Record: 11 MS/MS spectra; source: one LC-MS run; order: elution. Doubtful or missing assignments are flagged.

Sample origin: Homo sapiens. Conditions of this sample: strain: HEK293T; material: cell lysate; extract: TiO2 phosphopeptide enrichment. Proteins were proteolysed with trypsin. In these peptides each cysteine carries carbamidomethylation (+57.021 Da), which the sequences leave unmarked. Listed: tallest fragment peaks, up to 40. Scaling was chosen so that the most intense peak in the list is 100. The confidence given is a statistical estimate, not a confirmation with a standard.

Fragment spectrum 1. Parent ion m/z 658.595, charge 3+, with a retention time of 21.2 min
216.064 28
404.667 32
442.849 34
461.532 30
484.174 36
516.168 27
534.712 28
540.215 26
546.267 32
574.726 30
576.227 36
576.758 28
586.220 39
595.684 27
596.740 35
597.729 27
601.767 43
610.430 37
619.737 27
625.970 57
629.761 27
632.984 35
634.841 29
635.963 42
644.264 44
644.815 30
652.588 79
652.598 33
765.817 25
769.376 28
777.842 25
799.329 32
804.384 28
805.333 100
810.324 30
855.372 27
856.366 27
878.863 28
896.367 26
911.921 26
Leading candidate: SLY[Phospho]HDISGDTSGDY[Phospho]RK
Conf.: 0.60
Other possibilities: S[Phospho]LYHDISGDTSGDY[Phospho]RK (0.20)
The fragments leave the site open.
Labelled peaks (first sequence):
216.064 28 n/a
404.667 32 n/a
442.849 34 n/a
461.532 30 n/a
484.174 36 n/a
516.168 27 n/a
534.712 28 b9(2+)
540.215 26 n/a
546.267 32 n/a
574.726 30 y10-NH3(2+)
576.227 36 b10-H2O(2+)
576.758 28 n/a
586.220 39 n/a
595.684 27 n/a
596.740 35 n/a
597.729 27 n/a
601.767 43 n/a
610.430 37 n/a
619.737 27 b11-H2O(2+)
625.970 57 n/a
629.761 27 n/a
632.984 35 n/a
634.841 29 n/a
635.963 42 n/a
644.264 44 n/a
644.815 30 n/a
652.588 79 p-H2O(3+)
652.598 33 n/a
765.817 25 y13(2+)
769.376 28 n/a
777.842 25 n/a
799.329 32 n/a
804.384 28 n/a
805.333 100 y6
810.324 30 n/a
855.372 27 n/a
856.366 27 n/a
878.863 28 n/a
896.367 26 b7
911.921 26 n/a

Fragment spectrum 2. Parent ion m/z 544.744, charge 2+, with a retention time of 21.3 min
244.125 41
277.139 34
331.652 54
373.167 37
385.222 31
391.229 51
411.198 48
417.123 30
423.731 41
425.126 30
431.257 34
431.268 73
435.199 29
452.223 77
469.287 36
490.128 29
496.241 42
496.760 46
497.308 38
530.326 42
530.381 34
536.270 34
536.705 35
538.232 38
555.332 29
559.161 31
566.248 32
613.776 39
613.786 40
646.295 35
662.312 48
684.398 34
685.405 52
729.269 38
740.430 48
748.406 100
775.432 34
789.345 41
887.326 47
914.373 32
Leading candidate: Y[Phospho]PM[Oxidation]AVGLNK
Conf.: 0.90
Other possibilities: -
Labelled peaks:
244.125 41 y2-NH3
277.139 34 n/a
331.652 54 n/a
373.167 37 n/a
385.222 31 n/a
391.229 51 n/a
411.198 48 n/a
417.123 30 n/a
423.731 41 n/a
425.126 30 n/a
431.257 34 y4
431.268 73 n/a
435.199 29 n/a
452.223 77 n/a
469.287 36 n/a
490.128 29 n/a
496.241 42 n/a
496.760 46 n/a
497.308 38 n/a
530.326 42 y5
530.381 34 n/a
536.270 34 n/a
536.705 35 n/a
538.232 38 n/a
555.332 29 n/a
559.161 31 b4
566.248 32 n/a
613.776 39 n/a
613.786 40 n/a
646.295 35 n/a
662.312 48 n/a
684.398 34 n/a
685.405 52 n/a
729.269 38 n/a
740.430 48 n/a
748.406 100 y7
775.432 34 n/a
789.345 41 n/a
887.326 47 n/a
914.373 32 n/a

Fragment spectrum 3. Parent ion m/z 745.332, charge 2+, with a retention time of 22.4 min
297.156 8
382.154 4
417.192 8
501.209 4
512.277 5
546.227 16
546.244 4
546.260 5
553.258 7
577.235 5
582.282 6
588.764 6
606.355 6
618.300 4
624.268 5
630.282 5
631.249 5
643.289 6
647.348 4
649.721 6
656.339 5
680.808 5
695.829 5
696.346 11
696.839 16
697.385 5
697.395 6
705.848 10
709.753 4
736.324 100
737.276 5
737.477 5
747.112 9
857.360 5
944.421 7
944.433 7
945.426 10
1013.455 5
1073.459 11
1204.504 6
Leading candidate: ERMEPTY[Phospho]QLSR
Conf.: 0.85
Other possibilities: ERMEPTYQLS[Phospho]R (0.05); ERMEPT[Phospho]YQLSR (0.05)
The fragments leave the site open.
Labelled peaks (first sequence):
297.156 8 n/a
382.154 4 n/a
417.192 8 b3
501.209 4 n/a
512.277 5 n/a
546.227 16 b4
546.244 4 n/a
546.260 5 n/a
553.258 7 n/a
577.235 5 n/a
582.282 6 n/a
588.764 6 n/a
606.355 6 n/a
618.300 4 n/a
624.268 5 n/a
630.282 5 n/a
631.249 5 n/a
643.289 6 b5
647.348 4 n/a
649.721 6 n/a
656.339 5 n/a
680.808 5 y10(2+)
695.829 5 n/a
696.346 11 p-H3PO4(2+)
696.839 16 n/a
697.385 5 n/a
697.395 6 n/a
705.848 10 n/a
709.753 4 n/a
736.324 100 p-H2O(2+)
737.276 5 n/a
737.477 5 n/a
747.112 9 n/a
857.360 5 n/a
944.421 7 y7
944.433 7 n/a
945.426 10 n/a
1013.455 5 n/a
1073.459 11 y8
1204.504 6 y9

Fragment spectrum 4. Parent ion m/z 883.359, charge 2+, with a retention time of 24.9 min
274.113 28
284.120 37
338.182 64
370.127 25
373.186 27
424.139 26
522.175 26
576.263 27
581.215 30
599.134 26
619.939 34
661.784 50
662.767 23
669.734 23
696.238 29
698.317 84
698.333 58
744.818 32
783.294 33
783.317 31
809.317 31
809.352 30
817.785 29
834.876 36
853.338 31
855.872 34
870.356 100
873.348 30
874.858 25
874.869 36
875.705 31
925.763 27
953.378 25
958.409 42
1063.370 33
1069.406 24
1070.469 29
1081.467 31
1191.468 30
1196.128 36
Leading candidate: SLY[Phospho]HDISGDTSGDYR
Conf.: 0.98
Other possibilities: -
Labelled peaks:
274.113 28 n/a
284.120 37 n/a
338.182 64 y2
370.127 25 n/a
373.186 27 n/a
424.139 26 n/a
522.175 26 n/a
576.263 27 n/a
581.215 30 b4
599.134 26 n/a
619.939 34 n/a
661.784 50 y12(2+)
662.767 23 n/a
669.734 23 n/a
696.238 29 b5
698.317 84 y6
698.333 58 n/a
744.818 32 n/a
783.294 33 y13(2+)
783.317 31 n/a
809.317 31 b6
809.352 30 n/a
817.785 29 n/a
834.876 36 n/a
853.338 31 y8-NH3
855.872 34 n/a
870.356 100 y8
873.348 30 n/a
874.858 25 p-NH3(2+)
874.869 36 n/a
875.705 31 n/a
925.763 27 n/a
953.378 25 b8
958.409 42 n/a
1063.370 33 n/a
1069.406 24 n/a
1070.469 29 y10
1081.467 31 n/a
1191.468 30 n/a
1196.128 36 n/a

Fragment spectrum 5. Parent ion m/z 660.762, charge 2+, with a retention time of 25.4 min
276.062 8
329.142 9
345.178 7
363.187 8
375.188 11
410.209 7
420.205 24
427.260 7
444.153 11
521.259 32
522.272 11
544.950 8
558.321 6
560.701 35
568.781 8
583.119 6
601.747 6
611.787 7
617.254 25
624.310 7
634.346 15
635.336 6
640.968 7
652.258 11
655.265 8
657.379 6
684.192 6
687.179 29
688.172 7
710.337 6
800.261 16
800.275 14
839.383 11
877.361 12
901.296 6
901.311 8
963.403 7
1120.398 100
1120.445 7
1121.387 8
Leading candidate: SIY[Phospho]Y[Phospho]ITGESK
Conf.: 0.99
Other possibilities: -
Labelled peaks:
276.062 8 n/a
329.142 9 n/a
345.178 7 y3-H2O
363.187 8 y3
375.188 11 n/a
410.209 7 n/a
420.205 24 y4
427.260 7 n/a
444.153 11 b3
521.259 32 y5
522.272 11 n/a
544.950 8 n/a
558.321 6 n/a
560.701 35 y8(2+)
568.781 8 n/a
583.119 6 n/a
601.747 6 n/a
611.787 7 n/a
617.254 25 y9(2+)
624.310 7 n/a
634.346 15 y6
635.336 6 n/a
640.968 7 n/a
652.258 11 p-NH3(2+)
655.265 8 n/a
657.379 6 n/a
684.192 6 n/a
687.179 29 b4
688.172 7 n/a
710.337 6 n/a
800.261 16 b5
800.275 14 n/a
839.383 11 n/a
877.361 12 y7
901.296 6 n/a
901.311 8 b6
963.403 7 n/a
1120.398 100 y8
1120.445 7 n/a
1121.387 8 n/a

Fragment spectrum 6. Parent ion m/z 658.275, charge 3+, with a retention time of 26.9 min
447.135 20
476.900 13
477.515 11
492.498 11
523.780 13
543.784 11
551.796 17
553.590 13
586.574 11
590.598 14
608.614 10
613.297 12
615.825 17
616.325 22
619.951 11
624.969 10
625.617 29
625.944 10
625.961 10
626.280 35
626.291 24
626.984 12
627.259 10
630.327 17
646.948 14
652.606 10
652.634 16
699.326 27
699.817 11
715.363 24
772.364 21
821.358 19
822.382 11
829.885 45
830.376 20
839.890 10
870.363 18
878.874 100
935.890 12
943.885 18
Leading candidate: SEDDES[Phospho]GAGELTREELR
Conf.: 0.90
Other possibilities: -
Labelled peaks:
447.135 20 b4
476.900 13 n/a
477.515 11 n/a
492.498 11 n/a
523.780 13 n/a
543.784 11 n/a
551.796 17 y9(2+)
553.590 13 n/a
586.574 11 n/a
590.598 14 n/a
608.614 10 n/a
613.297 12 n/a
615.825 17 y11(2+)
616.325 22 y11(2+) iso1
619.951 11 n/a
624.969 10 n/a
625.617 29 p-H3PO4(3+)
625.944 10 n/a
625.961 10 n/a
626.280 35 n/a
626.291 24 n/a
626.984 12 n/a
627.259 10 n/a
630.327 17 n/a
646.948 14 n/a
652.606 10 p-NH3(3+)
652.634 16 n/a
699.326 27 y12(2+)
699.817 11 n/a
715.363 24 n/a
772.364 21 y14-H3PO4(2+)
821.358 19 y14(2+)
822.382 11 n/a
829.885 45 y15-H3PO4(2+)
830.376 20 n/a
839.890 10 n/a
870.363 18 y15-NH3(2+)
878.874 100 y15(2+)
935.890 12 n/a
943.885 18 n/a

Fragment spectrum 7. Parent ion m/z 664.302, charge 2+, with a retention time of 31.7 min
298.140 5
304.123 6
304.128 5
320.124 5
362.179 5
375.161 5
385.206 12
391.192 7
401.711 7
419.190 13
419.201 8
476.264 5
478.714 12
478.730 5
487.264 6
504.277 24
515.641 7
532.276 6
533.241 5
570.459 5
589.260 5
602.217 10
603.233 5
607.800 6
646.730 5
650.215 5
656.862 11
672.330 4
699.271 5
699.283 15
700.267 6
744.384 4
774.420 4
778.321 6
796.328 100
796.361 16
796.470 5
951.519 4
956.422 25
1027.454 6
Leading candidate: VFDGIPPPY[Phospho]DK
Conf.: 0.90
Other possibilities: -
Labelled peaks:
298.140 5 n/a
304.123 6 n/a
304.128 5 n/a
320.124 5 internal FDG
362.179 5 n/a
375.161 5 n/a
385.206 12 n/a
391.192 7 a4
401.711 7 n/a
419.190 13 b4
419.201 8 n/a
476.264 5 n/a
478.714 12 n/a
478.730 5 n/a
487.264 6 n/a
504.277 24 a5
515.641 7 n/a
532.276 6 b5
533.241 5 n/a
570.459 5 n/a
589.260 5 n/a
602.217 10 y4
603.233 5 n/a
607.800 6 n/a
646.730 5 n/a
650.215 5 internal PPPY[Phospho]D
656.862 11 n/a
672.330 4 n/a
699.271 5 y5
699.283 15 n/a
700.267 6 n/a
744.384 4 n/a
774.420 4 n/a
778.321 6 y6-H2O
796.328 100 y6
796.361 16 n/a
796.470 5 n/a
951.519 4 n/a
956.422 25 n/a
1027.454 6 n/a

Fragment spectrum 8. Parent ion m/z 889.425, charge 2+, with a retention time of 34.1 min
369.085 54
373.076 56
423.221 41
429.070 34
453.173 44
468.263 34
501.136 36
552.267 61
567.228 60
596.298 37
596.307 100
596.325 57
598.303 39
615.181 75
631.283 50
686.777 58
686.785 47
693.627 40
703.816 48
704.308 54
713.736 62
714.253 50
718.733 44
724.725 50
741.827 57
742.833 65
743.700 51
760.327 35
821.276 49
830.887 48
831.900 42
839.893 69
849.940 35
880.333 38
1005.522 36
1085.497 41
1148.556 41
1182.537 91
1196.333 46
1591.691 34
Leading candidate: VPVGDQPPDIEY[Phospho]QIK
Conf.: 0.90
Other possibilities: -
Labelled peaks:
369.085 54 n/a
373.076 56 n/a
423.221 41 internal PPDI
429.070 34 n/a
453.173 44 n/a
468.263 34 n/a
501.136 36 internal EY[Phospho]Q
552.267 61 internal PPDIE
567.228 60 n/a
596.298 37 n/a
596.307 100 b6
596.325 57 n/a
598.303 39 n/a
615.181 75 n/a
631.283 50 y4
686.777 58 n/a
686.785 47 n/a
693.627 40 n/a
703.816 48 n/a
704.308 54 y11-H2O(2+)
713.736 62 n/a
714.253 50 n/a
718.733 44 n/a
724.725 50 n/a
741.827 57 y12(2+)
742.833 65 n/a
743.700 51 n/a
760.327 35 y5
821.276 49 n/a
830.887 48 y14-H2O(2+)
831.900 42 n/a
839.893 69 y14(2+)
849.940 35 n/a
880.333 38 n/a
1005.522 36 n/a
1085.497 41 y8
1148.556 41 n/a
1182.537 91 y9
1196.333 46 n/a
1591.691 34 n/a

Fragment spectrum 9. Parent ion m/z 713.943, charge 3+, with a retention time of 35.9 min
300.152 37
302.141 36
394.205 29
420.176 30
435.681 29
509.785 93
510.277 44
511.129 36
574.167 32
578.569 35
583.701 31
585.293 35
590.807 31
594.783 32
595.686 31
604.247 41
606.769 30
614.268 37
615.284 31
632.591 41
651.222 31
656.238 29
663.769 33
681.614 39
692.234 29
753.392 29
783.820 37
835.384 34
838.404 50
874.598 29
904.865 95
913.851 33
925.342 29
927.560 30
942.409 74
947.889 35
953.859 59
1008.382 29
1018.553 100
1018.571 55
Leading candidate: FSGWY[Phospho]DADLS[Phospho]PAGHEEAK
Conf.: 0.45
Other possibilities: FS[Phospho]GWYDADLS[Phospho]PAGHEEAK (0.10)
The fragments leave the site open.
Labelled peaks (first sequence):
300.152 37 n/a
302.141 36 n/a
394.205 29 n/a
420.176 30 n/a
435.681 29 n/a
509.785 93 n/a
510.277 44 n/a
511.129 36 n/a
574.167 32 n/a
578.569 35 n/a
583.701 31 n/a
585.293 35 n/a
590.807 31 n/a
594.783 32 n/a
595.686 31 n/a
604.247 41 n/a
606.769 30 n/a
614.268 37 n/a
615.284 31 n/a
632.591 41 n/a
651.222 31 n/a
656.238 29 n/a
663.769 33 n/a
681.614 39 n/a
692.234 29 n/a
753.392 29 n/a
783.820 37 b14-H3PO4(2+)
835.384 34 n/a
838.404 50 y8
874.598 29 n/a
904.865 95 n/a
913.851 33 n/a
925.342 29 n/a
927.560 30 n/a
942.409 74 n/a
947.889 35 y17-H3PO4(2+)
953.859 59 n/a
1008.382 29 n/a
1018.553 100 n/a
1018.571 55 n/a

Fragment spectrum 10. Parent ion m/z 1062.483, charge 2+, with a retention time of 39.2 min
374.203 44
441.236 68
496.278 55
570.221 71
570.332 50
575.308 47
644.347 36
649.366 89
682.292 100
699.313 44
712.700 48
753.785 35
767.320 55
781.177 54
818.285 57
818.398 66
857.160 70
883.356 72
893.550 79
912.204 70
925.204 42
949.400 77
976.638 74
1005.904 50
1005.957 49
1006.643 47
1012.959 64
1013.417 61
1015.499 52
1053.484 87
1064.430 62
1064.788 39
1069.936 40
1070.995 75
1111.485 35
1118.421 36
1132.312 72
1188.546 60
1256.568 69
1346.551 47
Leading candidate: KFYPLEIDY[Phospho]GQDEEAVK
Conf.: 0.90
Other possibilities: -
Labelled peaks:
374.203 44 n/a
441.236 68 n/a
496.278 55 n/a
570.221 71 n/a
570.332 50 n/a
575.308 47 y5
644.347 36 n/a
649.366 89 b5
682.292 100 n/a
699.313 44 n/a
712.700 48 n/a
753.785 35 n/a
767.320 55 n/a
781.177 54 n/a
818.285 57 n/a
818.398 66 y7
857.160 70 n/a
883.356 72 n/a
893.550 79 n/a
912.204 70 n/a
925.204 42 n/a
949.400 77 n/a
976.638 74 n/a
1005.904 50 n/a
1005.957 49 n/a
1006.643 47 n/a
1012.959 64 n/a
1013.417 61 n/a
1015.499 52 n/a
1053.484 87 p-H2O(2+)
1064.430 62 n/a
1064.788 39 n/a
1069.936 40 n/a
1070.995 75 n/a
1111.485 35 n/a
1118.421 36 y9
1132.312 72 n/a
1188.546 60 n/a
1256.568 69 n/a
1346.551 47 y11

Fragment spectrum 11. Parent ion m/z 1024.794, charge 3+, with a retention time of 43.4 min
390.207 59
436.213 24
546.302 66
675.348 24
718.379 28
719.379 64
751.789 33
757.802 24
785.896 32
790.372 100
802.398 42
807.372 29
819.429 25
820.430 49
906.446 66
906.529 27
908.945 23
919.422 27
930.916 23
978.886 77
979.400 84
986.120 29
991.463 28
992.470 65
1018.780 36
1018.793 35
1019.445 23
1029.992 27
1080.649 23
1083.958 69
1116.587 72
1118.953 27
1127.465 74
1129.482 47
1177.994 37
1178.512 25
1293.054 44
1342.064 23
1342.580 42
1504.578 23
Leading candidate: VLDNYLTSPLPEEVDETS[Phospho]AEDEGVSQR
Conf.: 0.60
Other possibilities: VLDNYLTSPLPEEVDET[Phospho]SAEDEGVSQR (0.30)
The fragments leave the site open.
Labelled peaks (first sequence):
390.207 59 y3
436.213 24 n/a
546.302 66 y5
675.348 24 y6
718.379 28 b6
719.379 64 n/a
751.789 33 y13(2+)
757.802 24 n/a
785.896 32 n/a
790.372 100 y7
802.398 42 b7-NH3
807.372 29 n/a
819.429 25 b7
820.430 49 n/a
906.446 66 b8
906.529 27 n/a
908.945 23 n/a
919.422 27 y8
930.916 23 n/a
978.886 77 y17(2+)
979.400 84 n/a
986.120 29 n/a
991.463 28 n/a
992.470 65 n/a
1018.780 36 n/a
1018.793 35 p-H2O(3+)
1019.445 23 n/a
1029.992 27 n/a
1080.649 23 n/a
1083.958 69 y19(2+)
1116.587 72 b10
1118.953 27 y20-NH3(2+)
1127.465 74 y20(2+)
1129.482 47 n/a
1177.994 37 y21(2+)
1178.512 25 n/a
1293.054 44 n/a
1342.064 23 n/a
1342.580 42 n/a
1504.578 23 n/a